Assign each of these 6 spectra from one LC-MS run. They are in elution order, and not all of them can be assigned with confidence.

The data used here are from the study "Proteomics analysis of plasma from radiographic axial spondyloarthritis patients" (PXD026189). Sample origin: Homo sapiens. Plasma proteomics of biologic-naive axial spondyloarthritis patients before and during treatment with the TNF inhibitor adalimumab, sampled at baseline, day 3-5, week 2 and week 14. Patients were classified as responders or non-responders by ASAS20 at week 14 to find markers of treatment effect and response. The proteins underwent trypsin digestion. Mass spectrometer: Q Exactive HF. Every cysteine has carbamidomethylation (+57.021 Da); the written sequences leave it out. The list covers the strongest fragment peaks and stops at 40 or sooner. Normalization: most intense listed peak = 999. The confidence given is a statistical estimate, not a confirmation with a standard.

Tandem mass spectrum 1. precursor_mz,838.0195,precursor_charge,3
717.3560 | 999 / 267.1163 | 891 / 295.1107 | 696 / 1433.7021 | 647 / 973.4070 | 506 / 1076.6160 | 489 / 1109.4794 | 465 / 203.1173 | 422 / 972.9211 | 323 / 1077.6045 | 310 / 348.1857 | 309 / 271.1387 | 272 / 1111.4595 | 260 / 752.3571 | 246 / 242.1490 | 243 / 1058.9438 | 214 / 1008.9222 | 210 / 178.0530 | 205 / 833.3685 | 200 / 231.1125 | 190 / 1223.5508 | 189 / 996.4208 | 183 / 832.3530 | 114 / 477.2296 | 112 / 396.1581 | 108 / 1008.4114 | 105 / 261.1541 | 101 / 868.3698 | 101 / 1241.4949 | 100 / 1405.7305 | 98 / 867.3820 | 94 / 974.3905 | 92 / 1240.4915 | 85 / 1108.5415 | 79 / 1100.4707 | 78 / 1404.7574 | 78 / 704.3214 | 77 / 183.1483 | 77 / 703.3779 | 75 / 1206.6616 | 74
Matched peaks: 231.1125 [b2-CH4SO] | 261.1541 [y2] | 267.1163 [a2] | 295.1107 [b2] | 348.1857 [y3] | 396.1581 [b3] | 477.2296 [y4] | 752.3571 [y6] | 832.3530 [p-NH3^3] | 867.3820 [y7] | 972.9211 [y16^2] | 996.4208 [y8] | 1008.4114 [y17^2] | 1058.9438 [y18^2] | 1100.4707 [y19-H2O^2] | 1109.4794 [y19^2] | 1111.4595 [y9] | 1240.4915 [y10] | 1241.4949 [y10 isotope]
Rank 1: M(ox)FTTAPDQVDKEDEDFQESNK, carrying a sodium ion in place of a proton (+21.982 Da) at an undetermined site, probability 90%

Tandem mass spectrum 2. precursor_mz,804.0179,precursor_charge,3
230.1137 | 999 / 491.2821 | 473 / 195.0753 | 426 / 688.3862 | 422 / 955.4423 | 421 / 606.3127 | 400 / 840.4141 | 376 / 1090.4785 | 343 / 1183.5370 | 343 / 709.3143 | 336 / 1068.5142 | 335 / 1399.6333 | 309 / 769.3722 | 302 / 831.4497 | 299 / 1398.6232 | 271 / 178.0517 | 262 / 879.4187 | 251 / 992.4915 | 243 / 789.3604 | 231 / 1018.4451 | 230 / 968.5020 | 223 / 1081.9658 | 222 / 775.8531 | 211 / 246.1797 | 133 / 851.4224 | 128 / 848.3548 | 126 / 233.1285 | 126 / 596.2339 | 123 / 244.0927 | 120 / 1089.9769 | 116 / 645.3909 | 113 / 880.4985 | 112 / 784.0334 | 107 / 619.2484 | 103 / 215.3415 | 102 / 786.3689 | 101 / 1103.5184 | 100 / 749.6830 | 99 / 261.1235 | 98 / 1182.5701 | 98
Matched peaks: 230.1137 [b2] | 244.0927 [internal NE] | 491.2821 [y4] | 606.3127 [y5] | 769.3722 [y6] | 840.4141 [y7] | 848.3548 [b7] | 955.4423 [y8] | 1068.5142 [y9] | 1081.9658 [y18-NH3^2] | 1090.4785 [y18^2] | 1183.5370 [y10] | 1398.6232 [y12] | 1399.6333 [y12 isotope]
Rank 1: TQFNNNEYSQDLDAYN(deam)TKDK isolated at M+1, probability 70%; alternatively TQFNNNEYSQ(deam)DLDAYN(deam)TKDK, probability 15%

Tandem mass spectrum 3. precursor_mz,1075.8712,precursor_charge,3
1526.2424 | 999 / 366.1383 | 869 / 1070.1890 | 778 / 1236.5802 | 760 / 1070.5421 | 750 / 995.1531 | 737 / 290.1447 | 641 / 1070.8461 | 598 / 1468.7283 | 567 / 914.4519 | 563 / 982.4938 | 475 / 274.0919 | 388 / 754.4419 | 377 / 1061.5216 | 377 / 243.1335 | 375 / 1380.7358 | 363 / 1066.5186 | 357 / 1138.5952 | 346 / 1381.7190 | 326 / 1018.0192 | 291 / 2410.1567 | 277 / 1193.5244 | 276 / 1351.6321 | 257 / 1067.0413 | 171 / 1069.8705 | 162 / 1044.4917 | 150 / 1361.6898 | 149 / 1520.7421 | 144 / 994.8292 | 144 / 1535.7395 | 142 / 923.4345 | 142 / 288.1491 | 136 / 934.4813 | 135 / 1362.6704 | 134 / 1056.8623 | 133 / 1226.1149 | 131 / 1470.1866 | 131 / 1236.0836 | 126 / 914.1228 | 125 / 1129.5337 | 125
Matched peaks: 243.1335 [b2] | 288.1491 [y4^2] | 290.1447 [y2] | 754.4419 [b6] | 923.4345 [y15^2] | 995.1531 [y25^3] | 1044.4917 [y17^2] | 1069.8705 [p-H2O^3] | 1070.1890 [p-NH3^3] | 1236.5802 [y21^2] | 1380.7358 [b12] | 1468.7283 [b25^2] | 1526.2424 [b26^2]
Rank 1: LELELRPTGEIEQYSVSATYELQ(deam)REDR, probability 75%; alternatively LELELRPTGEIEQ(deam)YSVSATYELQREDR, probability 10%
Positional isomers that this scan does not fully resolve.

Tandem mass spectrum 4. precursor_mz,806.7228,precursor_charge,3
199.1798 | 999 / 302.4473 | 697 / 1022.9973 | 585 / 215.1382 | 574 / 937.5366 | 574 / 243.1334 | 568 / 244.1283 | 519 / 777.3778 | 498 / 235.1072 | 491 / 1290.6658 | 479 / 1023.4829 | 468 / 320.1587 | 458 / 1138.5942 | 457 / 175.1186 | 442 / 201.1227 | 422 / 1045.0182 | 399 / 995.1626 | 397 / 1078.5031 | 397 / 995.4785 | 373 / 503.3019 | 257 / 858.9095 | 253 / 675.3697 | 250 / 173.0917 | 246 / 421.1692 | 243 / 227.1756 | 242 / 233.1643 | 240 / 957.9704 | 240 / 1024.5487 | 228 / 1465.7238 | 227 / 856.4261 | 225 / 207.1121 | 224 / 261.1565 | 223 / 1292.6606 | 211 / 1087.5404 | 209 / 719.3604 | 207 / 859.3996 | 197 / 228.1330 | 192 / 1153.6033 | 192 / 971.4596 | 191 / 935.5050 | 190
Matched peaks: 244.1283 [b3] | 719.3604 [y13^2] | 777.3778 [y21^3] | 937.5366 [y9] | 957.9704 [y17^2] | 1023.4829 [y18^2] | 1078.5031 [y19-H2O^2] | 1087.5404 [y19^2] | 1153.6033 [y11] | 1290.6658 [y12]
Rank 1: SGVQMN(deam)TNFFHESGLEAHVALK isolated at M+1, probability 85%

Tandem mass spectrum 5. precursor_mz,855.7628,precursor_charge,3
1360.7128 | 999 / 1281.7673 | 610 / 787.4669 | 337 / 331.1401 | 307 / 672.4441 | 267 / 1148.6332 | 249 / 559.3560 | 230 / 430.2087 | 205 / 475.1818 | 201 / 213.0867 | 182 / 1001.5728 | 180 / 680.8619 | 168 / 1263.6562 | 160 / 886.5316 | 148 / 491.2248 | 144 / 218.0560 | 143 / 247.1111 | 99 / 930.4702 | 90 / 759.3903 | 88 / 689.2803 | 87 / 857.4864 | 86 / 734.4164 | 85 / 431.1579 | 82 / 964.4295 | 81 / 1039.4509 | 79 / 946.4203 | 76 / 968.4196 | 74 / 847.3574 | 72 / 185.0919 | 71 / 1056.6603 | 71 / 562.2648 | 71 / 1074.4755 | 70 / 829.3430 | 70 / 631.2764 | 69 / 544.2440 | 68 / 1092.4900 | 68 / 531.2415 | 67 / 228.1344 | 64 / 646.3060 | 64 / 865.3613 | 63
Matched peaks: 185.0919 [internal PD-CO] | 213.0867 [internal PD] | 228.1344 [internal VQ] | 431.1579 [b4-H2O] | 475.1818 [internal PDFD] | 544.2440 [b5-H2O] | 559.3560 [y5] | 631.2764 [b6-H2O] | 672.4441 [y6] | 680.8619 [y12^2] | 689.2803 [internal PDFDVD] | 787.4669 [y7] | 847.3574 [b8-H2O] | 865.3613 [b8] | 886.5316 [y8] | 946.4203 [b9-H2O] | 964.4295 [b9] | 1001.5728 [y9] | 1074.4755 [b10-H2O] | 1092.4900 [b10] | 1148.6332 [y10] | 1263.6562 [y11] | 1360.7128 [y12]
Rank 1: Q(deam)SMTLSSEVQIPDFDVDLGTILR, probability 95%

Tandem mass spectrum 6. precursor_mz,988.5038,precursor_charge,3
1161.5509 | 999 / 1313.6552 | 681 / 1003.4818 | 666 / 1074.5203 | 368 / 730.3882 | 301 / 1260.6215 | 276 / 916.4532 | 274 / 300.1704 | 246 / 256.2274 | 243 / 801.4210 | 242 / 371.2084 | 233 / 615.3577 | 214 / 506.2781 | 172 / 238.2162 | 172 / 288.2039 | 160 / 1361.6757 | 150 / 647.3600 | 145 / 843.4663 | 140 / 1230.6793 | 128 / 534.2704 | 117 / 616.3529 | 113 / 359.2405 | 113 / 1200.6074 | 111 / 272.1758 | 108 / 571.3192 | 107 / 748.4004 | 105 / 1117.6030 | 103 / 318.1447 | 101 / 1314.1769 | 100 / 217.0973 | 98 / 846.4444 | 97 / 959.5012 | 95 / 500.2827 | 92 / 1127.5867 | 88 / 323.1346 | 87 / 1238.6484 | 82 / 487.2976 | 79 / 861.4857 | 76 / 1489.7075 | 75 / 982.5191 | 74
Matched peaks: 272.1758 [a2] | 288.2039 [y2] | 300.1704 [b2] | 359.2405 [y3] | 371.2084 [b3] | 487.2976 [y4] | 506.2781 [a4] | 534.2704 [b4] | 615.3577 [y5] | 647.3600 [b5] | 730.3882 [y6] | 748.4004 [b6] | 801.4210 [y7] | 843.4663 [b7-H2O] | 861.4857 [b7] | 916.4532 [y8] | 1003.4818 [y9] | 1074.5203 [y10] | 1161.5509 [y11] | 1260.6215 [y12] | 1361.6757 [y13] | 1489.7075 [y14]
Rank 1: LWAYLTIQ(deam)Q(deam)LLEQTVSASDADQQALR, probability 40%; alternatively LWAYLTIQQ(deam)LLEQTVSASDADQQALR isolated at M+1, probability 20%; alternatively LWAYLTIQ(deam)QLLEQTVSASDADQQALR isolated at M+1, probability 20%; alternatively LWAYLTIQQ(deam)LLEQ(deam)TVSASDADQQALR, probability 10%